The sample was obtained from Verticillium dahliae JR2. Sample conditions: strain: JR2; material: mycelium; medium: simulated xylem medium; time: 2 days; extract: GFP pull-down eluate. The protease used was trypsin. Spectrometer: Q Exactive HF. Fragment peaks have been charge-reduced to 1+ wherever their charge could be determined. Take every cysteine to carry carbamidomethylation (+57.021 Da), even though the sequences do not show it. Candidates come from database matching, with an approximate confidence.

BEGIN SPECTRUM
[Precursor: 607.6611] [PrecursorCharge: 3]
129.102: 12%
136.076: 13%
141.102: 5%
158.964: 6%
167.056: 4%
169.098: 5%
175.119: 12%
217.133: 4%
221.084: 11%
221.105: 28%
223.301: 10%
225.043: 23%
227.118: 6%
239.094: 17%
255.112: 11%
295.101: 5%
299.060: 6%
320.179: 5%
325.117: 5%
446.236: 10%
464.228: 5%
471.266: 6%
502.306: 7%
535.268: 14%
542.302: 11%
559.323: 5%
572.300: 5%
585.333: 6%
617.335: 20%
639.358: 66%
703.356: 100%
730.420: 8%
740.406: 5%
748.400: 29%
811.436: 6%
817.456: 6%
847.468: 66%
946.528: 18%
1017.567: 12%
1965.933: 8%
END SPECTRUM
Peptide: KTVAGGAYVVATPAAAAM(ox)R
Probability: 0.99
Mods: oxidation on M18 | Chemical formula: C79H133N23O24S | Monoisotopic mass: 1819.9615 Da | Intensity explained: 62% | Source protein: 60S ribosomal protein L43 (BJF96_g9967, A0A2J8BPJ5) | Location: 62-80 | Taxon: Verticillium dahliae | Order not fixed by the main ion series: K1-A7, P13-A14, A16-M18
Peak annotations: {"Imm-Y": 136.076, "internal PA-CO": 141.102, "internal PA": 169.098, "y1": 175.119, "y4": 464.228, "y5-CH4SO": 471.266, "y5": 535.268, "y6-CH4SO": 542.302, "b7": 585.333, "y7-CH4SO": 639.358, "y7": 703.356, "y8-CH4SO": 740.406, "b8": 748.400, "b9": 847.468, "b10": 946.528, "b11": 1017.567}